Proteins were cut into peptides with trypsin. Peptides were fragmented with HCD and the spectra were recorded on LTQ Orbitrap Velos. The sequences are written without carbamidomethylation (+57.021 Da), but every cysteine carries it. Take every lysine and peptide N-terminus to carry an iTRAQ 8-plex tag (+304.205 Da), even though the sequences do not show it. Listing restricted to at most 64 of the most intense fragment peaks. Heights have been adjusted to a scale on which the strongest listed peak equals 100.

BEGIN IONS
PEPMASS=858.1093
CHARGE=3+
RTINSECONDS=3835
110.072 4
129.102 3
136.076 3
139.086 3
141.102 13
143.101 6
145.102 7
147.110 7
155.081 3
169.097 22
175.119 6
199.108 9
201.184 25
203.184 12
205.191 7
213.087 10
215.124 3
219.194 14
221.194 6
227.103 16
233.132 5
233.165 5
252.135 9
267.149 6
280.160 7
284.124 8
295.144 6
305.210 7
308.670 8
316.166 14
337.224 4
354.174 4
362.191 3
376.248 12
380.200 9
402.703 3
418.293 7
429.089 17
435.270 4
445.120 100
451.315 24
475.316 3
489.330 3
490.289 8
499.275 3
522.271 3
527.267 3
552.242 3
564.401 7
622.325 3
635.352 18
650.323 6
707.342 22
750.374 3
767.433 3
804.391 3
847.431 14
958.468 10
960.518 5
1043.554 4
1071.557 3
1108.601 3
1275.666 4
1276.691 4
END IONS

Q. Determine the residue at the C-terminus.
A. Leucine or isoleucine, L/I.

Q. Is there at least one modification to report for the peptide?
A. Nope.

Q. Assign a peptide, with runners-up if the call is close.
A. ANCGPPGLPEPAFLPDAERFL
Probability correct: 99%

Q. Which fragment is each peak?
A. {"b4": 707.34, "y5": 635.35, "y7": 847.43, "b1": 376.25, "b7": 958.47, "b2": 490.29, "intact tag": 305.21, "b3": 650.32, "y8": 960.52, "y3": 435.27, "y11 M+1": 1276.69, "a8": 1043.55, "y11": 1275.67, "b5": 804.39, "b8": 1071.56, "y6": 750.37, "a3": 622.33}

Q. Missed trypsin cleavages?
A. Yes, 1; the enzyme did not cut after R19.

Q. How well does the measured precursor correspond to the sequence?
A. Taking 858.1106 as the calculated m/z, the error equals -1.5 ppm.

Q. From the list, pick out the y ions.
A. y3, y5, y6, y7, y8 and y11.